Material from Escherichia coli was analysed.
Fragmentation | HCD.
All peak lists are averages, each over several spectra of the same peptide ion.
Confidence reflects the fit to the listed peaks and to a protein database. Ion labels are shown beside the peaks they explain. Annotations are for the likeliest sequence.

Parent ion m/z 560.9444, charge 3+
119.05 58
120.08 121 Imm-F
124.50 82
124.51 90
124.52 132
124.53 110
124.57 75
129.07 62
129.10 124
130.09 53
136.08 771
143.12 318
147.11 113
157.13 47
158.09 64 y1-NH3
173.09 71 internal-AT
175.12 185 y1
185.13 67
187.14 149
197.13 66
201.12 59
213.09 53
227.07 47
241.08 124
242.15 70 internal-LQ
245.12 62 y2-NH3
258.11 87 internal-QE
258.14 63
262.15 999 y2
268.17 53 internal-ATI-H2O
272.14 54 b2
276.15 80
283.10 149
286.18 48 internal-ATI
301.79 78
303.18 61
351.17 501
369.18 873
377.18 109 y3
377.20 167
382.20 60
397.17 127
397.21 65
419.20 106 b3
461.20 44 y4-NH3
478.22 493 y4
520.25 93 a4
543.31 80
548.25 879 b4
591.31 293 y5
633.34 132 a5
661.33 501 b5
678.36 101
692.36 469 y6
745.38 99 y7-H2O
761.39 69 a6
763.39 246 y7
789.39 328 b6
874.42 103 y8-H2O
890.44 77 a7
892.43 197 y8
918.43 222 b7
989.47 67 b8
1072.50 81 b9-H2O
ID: RDFELQEATITDSR, very high
Modifications: none | Molecular formula: C70H113N21O27 | Share of listed intensity explained: 56% | From protein: Lipophilic envelope-spanning tunnel protein B (letB, P76272) | Taxon: Escherichia coli | Order not shown by the fragments: R1-D2